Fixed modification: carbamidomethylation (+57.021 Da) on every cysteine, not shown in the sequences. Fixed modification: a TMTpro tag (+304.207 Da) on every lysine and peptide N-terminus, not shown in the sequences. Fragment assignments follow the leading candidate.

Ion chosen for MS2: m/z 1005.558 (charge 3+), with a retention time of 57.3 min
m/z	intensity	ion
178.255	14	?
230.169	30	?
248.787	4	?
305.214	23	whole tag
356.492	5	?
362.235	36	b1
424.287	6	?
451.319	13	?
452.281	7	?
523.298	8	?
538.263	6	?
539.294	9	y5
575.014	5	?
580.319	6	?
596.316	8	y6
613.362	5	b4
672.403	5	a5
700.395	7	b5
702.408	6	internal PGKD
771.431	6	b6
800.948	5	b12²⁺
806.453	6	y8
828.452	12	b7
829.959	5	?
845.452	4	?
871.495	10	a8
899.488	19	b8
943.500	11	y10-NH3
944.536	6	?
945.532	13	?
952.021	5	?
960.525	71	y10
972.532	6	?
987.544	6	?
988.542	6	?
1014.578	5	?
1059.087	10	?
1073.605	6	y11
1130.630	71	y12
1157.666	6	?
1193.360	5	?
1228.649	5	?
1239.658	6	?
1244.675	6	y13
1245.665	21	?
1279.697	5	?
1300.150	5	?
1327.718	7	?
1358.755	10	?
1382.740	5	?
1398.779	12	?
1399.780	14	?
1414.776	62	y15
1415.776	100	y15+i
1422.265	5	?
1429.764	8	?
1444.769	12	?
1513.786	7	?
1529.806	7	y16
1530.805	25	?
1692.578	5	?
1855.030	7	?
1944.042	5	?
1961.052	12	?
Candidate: GPPGSAGAPGKDGLNGLPGPIGPP(ox)GPR 55% or GPPGSAGAPGKDGLNGLPGP(ox)IGPPGPR 5% or anything else 40%
Neutral mass: 3013.652 Da

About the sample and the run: Taxonomy: Homo sapiens. Experimental condition: strain: IMR-90; material: lung fibroblast culture supernatant (secretome); method: TMT multiplexed, Orbitrap Fusion Lumos; extract: tryptic peptides. Proteolysis: trypsin.